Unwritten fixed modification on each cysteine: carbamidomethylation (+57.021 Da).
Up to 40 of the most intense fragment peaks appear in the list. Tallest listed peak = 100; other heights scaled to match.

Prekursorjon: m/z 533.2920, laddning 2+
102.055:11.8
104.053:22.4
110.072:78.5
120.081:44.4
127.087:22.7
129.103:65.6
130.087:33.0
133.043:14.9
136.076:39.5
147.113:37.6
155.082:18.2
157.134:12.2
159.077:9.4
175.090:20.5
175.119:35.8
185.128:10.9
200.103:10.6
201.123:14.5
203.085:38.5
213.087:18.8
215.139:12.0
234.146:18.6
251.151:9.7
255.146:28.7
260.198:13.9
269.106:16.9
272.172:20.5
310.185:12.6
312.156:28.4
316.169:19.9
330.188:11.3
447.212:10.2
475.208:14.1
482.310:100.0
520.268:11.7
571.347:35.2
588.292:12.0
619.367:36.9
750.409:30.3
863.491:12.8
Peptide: MAIMHPLPR (90%)
Mods: none
Calculated mass: 1064.5623 Da
Error: +6.7 ppm
Share of listed intensity explained: 50%
Organism: Neurospora crassa
Measured neutral mass: 1064.569 Da
What each peak is:
y4	482.310
H immonium	110.072
b2	203.085
y5	619.367
y1	175.119
y6	750.409
y2-NH3	255.146
M immonium	104.053
a2	175.090
y2	272.172
b3	316.169
int MH	269.106
y7	863.491
y5^2+	310.185
int AI-CO	157.134
int AI	185.128
b4	447.212

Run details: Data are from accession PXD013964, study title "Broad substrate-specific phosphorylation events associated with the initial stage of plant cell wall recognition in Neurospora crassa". Sample species: Neurospora crassa. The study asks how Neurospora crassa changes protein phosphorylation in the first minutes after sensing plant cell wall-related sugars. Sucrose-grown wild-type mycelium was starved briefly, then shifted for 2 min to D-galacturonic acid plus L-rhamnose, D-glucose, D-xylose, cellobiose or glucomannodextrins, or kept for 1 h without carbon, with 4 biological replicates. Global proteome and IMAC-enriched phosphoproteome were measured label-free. The sample: strain: FGSC 2489; genotype: wild type; medium: Vogel's salts, pre-grown on 2% sucrose; treatment: D-galacturonic acid + L-rhamnose; dose: 1 mM each; time: 2 minute. The sample was digested using trypsin. Instrument used: Q Exactive.